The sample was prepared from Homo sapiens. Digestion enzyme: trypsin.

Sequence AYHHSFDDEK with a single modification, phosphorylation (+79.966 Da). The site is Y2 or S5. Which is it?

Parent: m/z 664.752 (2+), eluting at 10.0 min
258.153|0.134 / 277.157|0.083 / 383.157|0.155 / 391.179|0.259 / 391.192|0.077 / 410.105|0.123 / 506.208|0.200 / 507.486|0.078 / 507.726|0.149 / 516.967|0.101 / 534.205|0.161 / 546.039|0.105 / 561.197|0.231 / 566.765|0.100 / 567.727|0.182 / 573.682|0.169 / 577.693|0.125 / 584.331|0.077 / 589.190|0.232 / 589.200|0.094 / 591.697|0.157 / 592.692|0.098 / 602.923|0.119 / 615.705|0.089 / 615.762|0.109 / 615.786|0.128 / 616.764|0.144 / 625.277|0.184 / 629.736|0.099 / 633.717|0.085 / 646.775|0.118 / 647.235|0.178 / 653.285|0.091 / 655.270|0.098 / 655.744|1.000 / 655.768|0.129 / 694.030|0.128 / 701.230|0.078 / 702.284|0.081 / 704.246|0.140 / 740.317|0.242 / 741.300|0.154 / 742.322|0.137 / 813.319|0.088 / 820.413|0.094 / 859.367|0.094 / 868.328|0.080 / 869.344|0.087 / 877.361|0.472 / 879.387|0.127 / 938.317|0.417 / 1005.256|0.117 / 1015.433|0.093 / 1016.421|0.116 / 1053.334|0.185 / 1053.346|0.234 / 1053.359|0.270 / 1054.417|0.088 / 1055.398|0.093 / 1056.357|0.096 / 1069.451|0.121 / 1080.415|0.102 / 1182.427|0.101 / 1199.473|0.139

Y2 is the modified position, so the peptide reads AY(+79.97)HHSFDDEK. A modification at Y2 accounts for b4 at 589.190, y6 at 740.317 and y7 at 877.361, whereas one at S5 does not.

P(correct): 99%
Peaks accounted for:
- y3, 391.179
- y4, 506.208
- y5, 653.285
- y6, 740.317
- y7, 877.361
- y8++, 507.726
- b4, 589.190
- b7, 938.317
- b8, 1053.346
- b9++, 591.697
- y7-H2O, 859.367
- a4, 561.197
- parent-H3PO4++, 615.762
- parent-H2O++, 655.744